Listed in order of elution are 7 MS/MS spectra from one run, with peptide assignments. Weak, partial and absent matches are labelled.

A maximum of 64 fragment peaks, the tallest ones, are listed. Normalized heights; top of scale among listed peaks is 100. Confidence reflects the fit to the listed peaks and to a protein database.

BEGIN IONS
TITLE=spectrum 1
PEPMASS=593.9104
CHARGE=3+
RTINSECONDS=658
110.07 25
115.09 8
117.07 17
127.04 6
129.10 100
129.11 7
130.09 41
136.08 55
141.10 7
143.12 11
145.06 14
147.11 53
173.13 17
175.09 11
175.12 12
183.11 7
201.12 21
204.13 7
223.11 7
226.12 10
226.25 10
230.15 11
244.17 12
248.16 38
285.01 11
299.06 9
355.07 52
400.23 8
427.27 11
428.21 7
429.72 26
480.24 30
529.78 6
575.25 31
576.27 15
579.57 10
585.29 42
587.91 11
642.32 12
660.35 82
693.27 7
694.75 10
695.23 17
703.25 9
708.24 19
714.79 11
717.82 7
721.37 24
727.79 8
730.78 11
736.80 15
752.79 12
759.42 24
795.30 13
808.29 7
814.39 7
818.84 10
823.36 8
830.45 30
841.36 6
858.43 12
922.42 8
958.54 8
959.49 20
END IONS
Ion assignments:
110.07 → imm(H)
117.07 → a2
129.10 → y1-H2O
130.09 → y1-NH3
136.08 → imm(Y)
145.06 → b2
147.11 → y1
230.15 → y2-H2O
248.16 → y2
429.72 → y8²⁺
480.24 → y9²⁺
529.78 → y10²⁺
587.91 → precursor-H2O³⁺
693.27 → y12²⁺
708.24 → b13-H2O²⁺
721.37 → y7
727.79 → y13-H2O²⁺
736.80 → y13²⁺
808.29 → b15-H2O²⁺
858.43 → y8
959.49 → y9
Suggested sequence: GSYSC(+57.02)EVTHEGSTVTK with a calcium ion in place of two protons (+37.947 Da); the site is not settled
Confidence: 90%

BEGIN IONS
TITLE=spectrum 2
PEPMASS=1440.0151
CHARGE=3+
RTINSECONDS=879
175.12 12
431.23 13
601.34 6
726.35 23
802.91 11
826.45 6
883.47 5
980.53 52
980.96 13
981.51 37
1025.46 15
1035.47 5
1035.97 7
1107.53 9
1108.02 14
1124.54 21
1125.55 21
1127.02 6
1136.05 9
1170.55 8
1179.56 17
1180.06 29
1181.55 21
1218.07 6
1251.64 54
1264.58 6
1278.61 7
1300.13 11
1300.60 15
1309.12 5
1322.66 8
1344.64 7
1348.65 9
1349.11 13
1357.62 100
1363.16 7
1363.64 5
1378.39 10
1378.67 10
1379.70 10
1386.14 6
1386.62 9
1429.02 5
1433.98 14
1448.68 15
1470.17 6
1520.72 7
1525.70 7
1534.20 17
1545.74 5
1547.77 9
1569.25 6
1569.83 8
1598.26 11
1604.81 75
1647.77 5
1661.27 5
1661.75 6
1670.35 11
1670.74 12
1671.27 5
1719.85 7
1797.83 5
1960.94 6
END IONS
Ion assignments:
175.12 → y1
431.23 → y3
1127.02 → y19-NH3²⁺
1264.58 → y22²⁺
1386.62 → y24²⁺
1960.94 → y35²⁺
Suggested sequence: T(+79.97)VDLTPEQLVIGTPDEGSNPEGIQSQVQENESERQQQR at M+2
Confidence: 20%
Alternative assignments: T(+79.97)PFITNPGYDTGNGIQLPGTSGQQPSLGQQM(+15.99)IFEEHGFR at M+2, 10%; TPFITNPGYDTGNGIQLPGTSGQQPS(+79.97)LGQQM(+15.99)IFEEHGFR at M+2, 10%; T(+79.97)PFITNPGYDTGN(+0.98)GIQLPGTSGQQPSLGQQM(+15.99)IFEEHGFR at M+1, 10%

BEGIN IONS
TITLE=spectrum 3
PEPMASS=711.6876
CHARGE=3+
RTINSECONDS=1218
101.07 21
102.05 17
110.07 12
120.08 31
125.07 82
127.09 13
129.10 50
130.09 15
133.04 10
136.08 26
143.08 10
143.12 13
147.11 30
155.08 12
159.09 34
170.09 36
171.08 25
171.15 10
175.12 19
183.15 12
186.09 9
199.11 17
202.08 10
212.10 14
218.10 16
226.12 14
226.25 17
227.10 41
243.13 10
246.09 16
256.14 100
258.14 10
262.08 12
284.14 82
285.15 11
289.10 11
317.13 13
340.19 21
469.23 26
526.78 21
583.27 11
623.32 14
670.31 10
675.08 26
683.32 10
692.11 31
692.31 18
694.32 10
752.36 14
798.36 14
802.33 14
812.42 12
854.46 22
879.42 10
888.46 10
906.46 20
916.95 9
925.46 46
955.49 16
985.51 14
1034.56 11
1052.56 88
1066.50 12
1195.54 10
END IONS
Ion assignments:
101.07 → imm(Q)
102.05 → imm(E)
129.10 → y1-H2O
130.09 → y1-NH3
136.08 → imm(Y)
147.11 → y1
159.09 → imm(W)
256.14 → a2
284.14 → b2
340.19 → int. PEL
469.23 → int. PELE
526.78 → y9²⁺
583.27 → int. PELEN
623.32 → b5
670.31 → int. PELENS
752.36 → b6
812.42 → y14²⁺
854.46 → y7
916.95 → y16-NH3²⁺
925.46 → y16²⁺
1034.56 → y9-H2O
1052.56 → y9
Suggested sequence: PWPELENSQPTSEKYTVK
Confidence: 90%
Theoretical neutral mass: 2132.0426 Da; Intensity explained: 49%; Bond coverage: 7 of 17

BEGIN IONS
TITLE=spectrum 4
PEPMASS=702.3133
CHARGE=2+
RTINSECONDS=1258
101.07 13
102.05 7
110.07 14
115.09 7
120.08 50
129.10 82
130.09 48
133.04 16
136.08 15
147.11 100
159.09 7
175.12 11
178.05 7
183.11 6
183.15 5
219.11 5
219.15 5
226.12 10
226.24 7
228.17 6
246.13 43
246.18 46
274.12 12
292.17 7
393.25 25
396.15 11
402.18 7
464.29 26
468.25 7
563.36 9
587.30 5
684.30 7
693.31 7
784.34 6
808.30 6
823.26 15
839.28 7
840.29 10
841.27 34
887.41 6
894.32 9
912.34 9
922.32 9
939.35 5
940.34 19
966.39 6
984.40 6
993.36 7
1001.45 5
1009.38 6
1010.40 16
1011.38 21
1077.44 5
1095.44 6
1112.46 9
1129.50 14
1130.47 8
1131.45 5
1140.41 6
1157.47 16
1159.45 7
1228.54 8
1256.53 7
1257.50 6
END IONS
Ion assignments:
101.07 → imm(Q)
120.08 → imm(F)
129.10 → y1-H2O
130.09 → y1-NH3
133.04 → a1
147.11 → y1
219.11 → int. AF
228.17 → y2-H2O
246.13 → a2
246.18 → y2
274.12 → b2
393.25 → y3
402.18 → b3
464.29 → y4
563.36 → y5
693.31 → precursor-H2O²⁺
823.26 → b8-H2O
841.27 → b8
887.41 → y9
912.34 → a9
922.32 → b9-H2O
940.34 → b9
993.36 → b10-H2O
1011.38 → b10
1257.50 → b12
Suggested sequence: C(+57.02)LQDGAGDVAFVK, carrying an aluminium ion in place of three protons (+23.958 Da) at an undetermined site
Confidence: 90%

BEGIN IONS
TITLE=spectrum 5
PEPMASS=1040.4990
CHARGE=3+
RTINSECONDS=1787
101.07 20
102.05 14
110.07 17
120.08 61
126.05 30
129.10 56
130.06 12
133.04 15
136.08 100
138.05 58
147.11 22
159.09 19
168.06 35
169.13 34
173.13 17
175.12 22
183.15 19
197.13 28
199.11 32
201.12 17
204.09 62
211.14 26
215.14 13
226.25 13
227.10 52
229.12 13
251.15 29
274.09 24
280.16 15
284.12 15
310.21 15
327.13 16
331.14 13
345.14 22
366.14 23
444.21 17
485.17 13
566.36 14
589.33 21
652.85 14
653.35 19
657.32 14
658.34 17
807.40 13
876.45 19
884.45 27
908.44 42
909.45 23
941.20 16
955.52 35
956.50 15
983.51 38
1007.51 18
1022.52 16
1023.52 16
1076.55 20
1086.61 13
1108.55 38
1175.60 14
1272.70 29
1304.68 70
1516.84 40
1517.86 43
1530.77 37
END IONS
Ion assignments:
102.05 → imm(E)
129.10 → y1-H2O
133.04 → imm(C(cam))
136.08 → imm(Y)
147.11 → y1
159.09 → imm(W)
331.14 → int. LGC(+57.02)
345.14 → b4-H2O
444.21 → b5-H2O
485.17 → int. SSYM(+15.99)
589.33 → y6
652.85 → y12²⁺
658.34 → b7-H2O
807.40 → y7
908.44 → y8
1007.51 → y9
1108.55 → y10
1304.68 → y12
1530.77 → y14
Suggested sequence: SSSTVTLGC(+57.02)LVSSYM(+15.99)PEPVTVTW(+31.99)NSGALK
Confidence: 40%

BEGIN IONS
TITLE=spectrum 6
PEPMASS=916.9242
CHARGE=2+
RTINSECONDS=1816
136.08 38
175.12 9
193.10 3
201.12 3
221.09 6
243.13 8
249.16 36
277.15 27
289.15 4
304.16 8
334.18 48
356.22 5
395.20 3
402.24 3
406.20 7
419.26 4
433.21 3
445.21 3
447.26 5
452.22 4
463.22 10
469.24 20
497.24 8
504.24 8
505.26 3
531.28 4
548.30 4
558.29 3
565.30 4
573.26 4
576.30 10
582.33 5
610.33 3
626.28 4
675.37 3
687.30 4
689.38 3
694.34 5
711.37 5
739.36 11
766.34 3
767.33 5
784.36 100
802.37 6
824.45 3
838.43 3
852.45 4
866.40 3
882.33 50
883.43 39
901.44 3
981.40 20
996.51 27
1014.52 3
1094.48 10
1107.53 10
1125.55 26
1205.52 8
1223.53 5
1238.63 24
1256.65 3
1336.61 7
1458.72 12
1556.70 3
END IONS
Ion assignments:
136.08 → imm(Y)
175.12 → y1
193.10 → int. GY-CO
221.09 → int. GY
243.13 → int. LE
249.16 → a2
277.15 → b2
304.16 → y2
334.18 → b3
356.22 → int. LEI
406.20 → int. YLE
433.21 → y3
447.26 → int. LGYL
463.22 → int. GYLE
469.24 → a4
497.24 → b4
504.24 → y4
573.26 → y5-H3PO4
582.33 → a5
610.33 → b5
687.30 → y6-H3PO4
711.37 → a6
739.36 → b6
784.36 → y7-H3PO4
824.45 → a7
852.45 → b7
882.33 → y7
883.43 → y8-H3PO4
981.40 → y8
996.51 → y9-H3PO4
1094.48 → y9
1125.55 → y10-H3PO4
1205.52 → y10-H2O
1223.53 → y10
1238.63 → y11-H3PO4
1336.61 → y11
1458.72 → y13-H3PO4
1556.70 → y13
Suggested sequence: YLGYLEIVPNS(+79.97)AEER
Confidence: 98%
Theoretical neutral mass: 1831.8393 Da; Intensity explained: 86%; Bond coverage: 11 of 14

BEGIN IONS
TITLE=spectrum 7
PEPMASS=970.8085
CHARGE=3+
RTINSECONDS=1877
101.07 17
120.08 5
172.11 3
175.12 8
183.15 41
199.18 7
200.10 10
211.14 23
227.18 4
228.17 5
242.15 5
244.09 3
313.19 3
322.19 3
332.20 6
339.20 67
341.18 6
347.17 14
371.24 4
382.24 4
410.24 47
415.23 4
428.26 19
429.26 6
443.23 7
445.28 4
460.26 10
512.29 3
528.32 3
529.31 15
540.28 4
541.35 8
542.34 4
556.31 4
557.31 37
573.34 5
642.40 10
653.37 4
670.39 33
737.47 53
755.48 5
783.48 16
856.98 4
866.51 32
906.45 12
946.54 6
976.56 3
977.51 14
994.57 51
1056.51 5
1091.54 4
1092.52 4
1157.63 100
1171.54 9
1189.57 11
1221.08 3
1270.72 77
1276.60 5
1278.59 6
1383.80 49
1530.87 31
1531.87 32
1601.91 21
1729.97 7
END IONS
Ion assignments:
101.07 → imm(Q)
120.08 → imm(F)
175.12 → y1
199.18 → a2
227.18 → b2
322.19 → y2
906.45 → y8
1092.52 → y10
1171.54 → y22²⁺
1189.57 → y11
1221.08 → y23²⁺
1276.60 → y12
1278.59 → y24²⁺
Suggested sequence: LLQDVC(+57.02)AGLAEELSLSPDAPGGMIEFR, carrying a sodium ion in place of a proton (+21.982 Da) at an undetermined site
Confidence: 40%

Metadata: The digest was prepared with trypsin. Mass spectrometer used: Orbitrap Exploris 480.